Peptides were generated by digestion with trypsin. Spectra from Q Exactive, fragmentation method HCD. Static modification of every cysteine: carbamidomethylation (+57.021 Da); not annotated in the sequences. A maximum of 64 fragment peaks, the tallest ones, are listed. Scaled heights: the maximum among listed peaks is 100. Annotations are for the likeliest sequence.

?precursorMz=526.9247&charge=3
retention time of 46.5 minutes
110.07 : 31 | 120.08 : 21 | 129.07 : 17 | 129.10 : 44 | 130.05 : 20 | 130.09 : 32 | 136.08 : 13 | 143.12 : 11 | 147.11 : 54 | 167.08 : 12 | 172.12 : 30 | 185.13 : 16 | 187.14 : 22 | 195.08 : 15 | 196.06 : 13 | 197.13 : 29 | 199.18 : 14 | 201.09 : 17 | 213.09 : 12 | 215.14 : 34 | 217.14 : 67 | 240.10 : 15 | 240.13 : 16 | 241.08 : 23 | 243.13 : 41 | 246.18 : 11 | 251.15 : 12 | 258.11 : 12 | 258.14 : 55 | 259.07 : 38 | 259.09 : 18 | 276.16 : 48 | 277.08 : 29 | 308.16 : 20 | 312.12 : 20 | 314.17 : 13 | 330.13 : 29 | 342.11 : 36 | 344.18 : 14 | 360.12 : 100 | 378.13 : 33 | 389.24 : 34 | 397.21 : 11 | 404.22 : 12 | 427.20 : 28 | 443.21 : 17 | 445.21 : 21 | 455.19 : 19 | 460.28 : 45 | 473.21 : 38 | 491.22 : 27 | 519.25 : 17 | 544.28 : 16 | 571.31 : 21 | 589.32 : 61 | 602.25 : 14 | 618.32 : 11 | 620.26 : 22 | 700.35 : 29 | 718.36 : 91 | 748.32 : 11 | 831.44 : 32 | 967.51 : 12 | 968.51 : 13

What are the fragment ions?
129.10 = y1-H2O+ | 130.09 = y1-NH3+ | 147.11 = y1+ | 185.13 = AL internal | 187.14 = TL-CO internal | 197.13 = TL-H2O internal | 201.09 = EA internal | 213.09 = b2-CH4SO+ | 215.14 = TL internal | 240.10 = EQ-H2O internal | 241.08 = EE-H2O internal | 243.13 = LE internal | 258.11 = EQ internal | 258.14 = y2-H2O+ | 259.07 = b2-H2O+ | 259.09 = EE internal | 276.16 = y2+ | 277.08 = b2+ | 312.12 = EEA-H2O internal | 314.17 = EAL internal | 330.13 = EEA internal | 344.18 = TLE internal | 360.12 = b3-H2O+ | 378.13 = b3+ | 389.24 = y3+ | 443.21 = LEEA internal | 460.28 = y4+ | 473.21 = b4-H2O+ | 491.22 = b4+ | 571.31 = y5-H2O+ | 589.32 = y5+ | 602.25 = b5-H2O+ | 620.26 = b5+ | 700.35 = y6-H2O+ | 718.36 = y6+ | 748.32 = b6+ | 831.44 = y7+

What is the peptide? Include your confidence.
EM[Oxidation]TLEQLEEALEK
Estimated probability: 99%